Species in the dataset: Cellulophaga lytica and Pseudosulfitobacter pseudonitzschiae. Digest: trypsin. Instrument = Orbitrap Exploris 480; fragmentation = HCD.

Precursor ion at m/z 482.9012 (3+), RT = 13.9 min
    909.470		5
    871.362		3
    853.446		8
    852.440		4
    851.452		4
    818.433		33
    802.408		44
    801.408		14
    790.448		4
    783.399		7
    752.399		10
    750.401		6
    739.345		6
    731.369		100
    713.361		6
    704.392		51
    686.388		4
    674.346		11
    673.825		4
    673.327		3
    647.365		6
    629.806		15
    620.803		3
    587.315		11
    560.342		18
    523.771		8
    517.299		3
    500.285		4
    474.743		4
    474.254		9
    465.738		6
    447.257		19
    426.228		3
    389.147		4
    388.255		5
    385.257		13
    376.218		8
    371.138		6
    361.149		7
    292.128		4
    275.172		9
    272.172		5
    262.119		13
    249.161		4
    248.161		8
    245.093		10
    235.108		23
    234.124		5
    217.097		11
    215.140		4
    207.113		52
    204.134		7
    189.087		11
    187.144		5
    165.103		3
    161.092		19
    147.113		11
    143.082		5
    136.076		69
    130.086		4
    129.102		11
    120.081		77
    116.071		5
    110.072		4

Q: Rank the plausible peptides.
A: TSPDHGTAYEIAGK (confidence 99%)

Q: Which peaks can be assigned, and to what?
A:
136.076	immonium Y
161.092	a2
629.806	y12++
129.102	y1-H2O
147.113	y1
189.087	b2
275.172	y3
523.771	y10++
204.134	y2
909.470	y9
388.255	y4
130.086	y1-NH3
852.440	y8
673.825	y13++ M+1
110.072	immonium H
673.327	y13++
517.299	y5
620.803	y12-H2O++
Apparently also in the isolation window: YAGSSDLPR (2+), giving b2 235.108, y2 272.172, b3 292.128, y3 385.257, y4 500.285, y5 587.315, y6 674.346, y7 731.369, y8 802.408